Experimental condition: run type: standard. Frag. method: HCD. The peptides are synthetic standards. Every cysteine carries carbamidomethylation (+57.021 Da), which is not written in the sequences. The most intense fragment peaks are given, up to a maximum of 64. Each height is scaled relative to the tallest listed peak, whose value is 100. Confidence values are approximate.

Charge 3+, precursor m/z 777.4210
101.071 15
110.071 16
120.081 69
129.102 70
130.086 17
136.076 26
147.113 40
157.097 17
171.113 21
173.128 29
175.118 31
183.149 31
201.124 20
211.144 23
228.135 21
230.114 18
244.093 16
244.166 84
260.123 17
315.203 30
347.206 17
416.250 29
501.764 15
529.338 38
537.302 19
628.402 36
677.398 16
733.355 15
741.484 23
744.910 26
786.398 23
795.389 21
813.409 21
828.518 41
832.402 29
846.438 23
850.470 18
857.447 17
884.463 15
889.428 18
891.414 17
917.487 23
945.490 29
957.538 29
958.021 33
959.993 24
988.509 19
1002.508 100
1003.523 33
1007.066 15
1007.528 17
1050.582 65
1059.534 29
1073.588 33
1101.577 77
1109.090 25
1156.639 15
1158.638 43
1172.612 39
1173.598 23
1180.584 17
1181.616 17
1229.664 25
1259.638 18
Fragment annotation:
m/z 147.113: y1
m/z 244.166: y2
m/z 315.203: y3
m/z 416.250: y4
m/z 529.338: y5
m/z 628.402: y6
m/z 741.484: y7
m/z 828.518: y8
m/z 1158.638: y11
m/z 1229.664: y12
m/z 1109.090: y21++
m/z 171.113: b2
m/z 228.135: b3
m/z 846.438: b7
m/z 945.490: b8
m/z 1002.508: b9
m/z 501.764: b9++
m/z 1101.577: b10
m/z 1172.612: b11
m/z 1259.638: b12
m/z 795.389: b15++
m/z 958.021: b18++
m/z 129.102: y1-H2O
m/z 130.086: y1-NH3
m/z 786.398: b15-H2O++
m/z 1073.588: a10
m/z 157.097: int. VG
m/z 173.128: int. SL-CO
m/z 201.124: int. SL
m/z 244.093: int. DQ
m/z 101.071: imm. Q
m/z 120.081: imm. F
Best match: IGGFWREVGVASDQSLVLTAPK (99%)
Monoisotopic mass: 2329.2430 Da
Explained intensity: 61%
Bonds covered: 17 of 21